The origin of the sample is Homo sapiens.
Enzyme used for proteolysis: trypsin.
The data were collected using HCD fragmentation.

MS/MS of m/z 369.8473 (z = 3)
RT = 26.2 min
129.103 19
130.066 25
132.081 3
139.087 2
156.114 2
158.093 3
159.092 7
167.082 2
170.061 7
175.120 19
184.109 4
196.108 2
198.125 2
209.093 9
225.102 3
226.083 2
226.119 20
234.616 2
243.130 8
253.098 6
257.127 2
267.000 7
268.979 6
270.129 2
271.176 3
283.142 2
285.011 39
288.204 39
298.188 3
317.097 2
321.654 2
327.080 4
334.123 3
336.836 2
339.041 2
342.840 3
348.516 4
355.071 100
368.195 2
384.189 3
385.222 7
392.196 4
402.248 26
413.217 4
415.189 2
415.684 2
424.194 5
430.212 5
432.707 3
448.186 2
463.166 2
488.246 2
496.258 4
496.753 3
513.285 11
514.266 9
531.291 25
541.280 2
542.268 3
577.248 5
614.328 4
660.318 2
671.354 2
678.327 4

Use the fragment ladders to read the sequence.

Neutral mass 1106.520 Da (precursor m/z 369.8473, 3+).

Beginning at water plus a proton (19.018), read the y ions from the C-terminus:
y1 175.120: +156.102 = R
y2 288.204: +113.084 = L/I
y3 402.248: +114.044 = N
y4 531.291: +129.043 = E
y5 678.327: +147.036 = M(+15.99)
Difference between MH+ and the last y ion: 429.20 = a gap (residues unknown)

Starting from a proton (1.007), the b series reads from the N-terminus:
b? 430.212: +429.205 = a gap (residues unknown)
b? 577.248: +147.036 = M(+15.99)

Combined: {429.205}M(ox)ENLR. These steps give only the mass of each gap. Mass does not tell L from I, so L stands for either.

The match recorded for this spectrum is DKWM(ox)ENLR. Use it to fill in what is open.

429.205: DKW, 429.201 by calculation
Total: 1106.518 Da calculated, 1106.520 Da from the precursor.

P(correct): 99%
Explained peaks:
158.093,y1-NH3
159.092,W immonium
175.120,y1
226.119,b2-H2O
271.176,y2-NH3
288.204,y2
348.516,prec-CH4SO 3+
385.222,y3-NH3
402.248,y3
424.194,y6-NH3 2+
430.212,b3
432.707,y6 2+
463.166,WM(ox)E internal
488.246,y7-NH3 2+
496.753,y7 2+
513.285,y4-H2O
514.266,y4-NH3
531.291,y4
577.248,b4
614.328,y5-CH4SO
660.318,y5-H2O
678.327,y5